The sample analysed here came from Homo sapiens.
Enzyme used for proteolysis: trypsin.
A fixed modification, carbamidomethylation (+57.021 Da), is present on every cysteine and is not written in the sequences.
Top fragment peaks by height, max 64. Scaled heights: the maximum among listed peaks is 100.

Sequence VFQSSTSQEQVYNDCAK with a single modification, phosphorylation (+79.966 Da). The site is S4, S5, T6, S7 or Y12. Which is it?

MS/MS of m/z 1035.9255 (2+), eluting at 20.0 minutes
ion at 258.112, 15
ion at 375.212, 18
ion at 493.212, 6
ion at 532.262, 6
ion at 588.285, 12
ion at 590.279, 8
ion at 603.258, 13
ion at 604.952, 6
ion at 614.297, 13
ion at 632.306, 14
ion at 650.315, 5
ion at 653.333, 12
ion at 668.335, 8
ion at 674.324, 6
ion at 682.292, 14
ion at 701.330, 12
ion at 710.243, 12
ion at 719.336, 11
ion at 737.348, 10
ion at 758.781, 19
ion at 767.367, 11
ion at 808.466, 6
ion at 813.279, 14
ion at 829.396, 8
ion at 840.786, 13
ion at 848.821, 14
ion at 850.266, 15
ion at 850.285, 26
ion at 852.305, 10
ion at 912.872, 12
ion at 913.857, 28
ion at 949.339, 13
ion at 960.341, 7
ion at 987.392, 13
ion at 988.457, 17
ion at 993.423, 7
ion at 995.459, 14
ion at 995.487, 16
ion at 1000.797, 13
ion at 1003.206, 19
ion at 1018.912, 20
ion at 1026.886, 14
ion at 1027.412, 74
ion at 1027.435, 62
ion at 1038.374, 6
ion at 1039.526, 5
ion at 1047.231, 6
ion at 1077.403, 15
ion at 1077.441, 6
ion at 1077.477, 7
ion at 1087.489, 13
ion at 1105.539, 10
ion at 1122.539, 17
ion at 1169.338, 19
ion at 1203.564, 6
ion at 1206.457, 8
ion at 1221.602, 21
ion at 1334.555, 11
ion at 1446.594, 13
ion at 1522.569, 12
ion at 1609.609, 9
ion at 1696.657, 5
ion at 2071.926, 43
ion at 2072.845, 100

Y12 carries the modification: VFQSSTSQEQVY[Phospho]NDCAK. It is Y12, and not S7, that fits y6 at 850.285, y7 at 949.339 and y8 at 1077.403. The observation of y6 at 850.285, y7 at 949.339 and y8 at 1077.403 is consistent with Y12 and inconsistent with T6. Y12, not S5, is consistent with y6 at 850.285, y7 at 949.339 and y8 at 1077.403.

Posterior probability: 99%
Fragment assignments: precursor-NH3^2+ at 1027.412; y6 at 850.285; y8 at 1077.403; y14^2+ at 848.821; b6-H2O at 632.306; y7 at 949.339; b12-H2O at 1446.594; y15^2+ at 912.872; y12 at 1522.569; b7-H2O at 719.336; b7 at 737.348; y13 at 1609.609; y9 at 1206.457; y4 at 493.212; b11-H2O at 1203.564; b6 at 650.315; y14 at 1696.657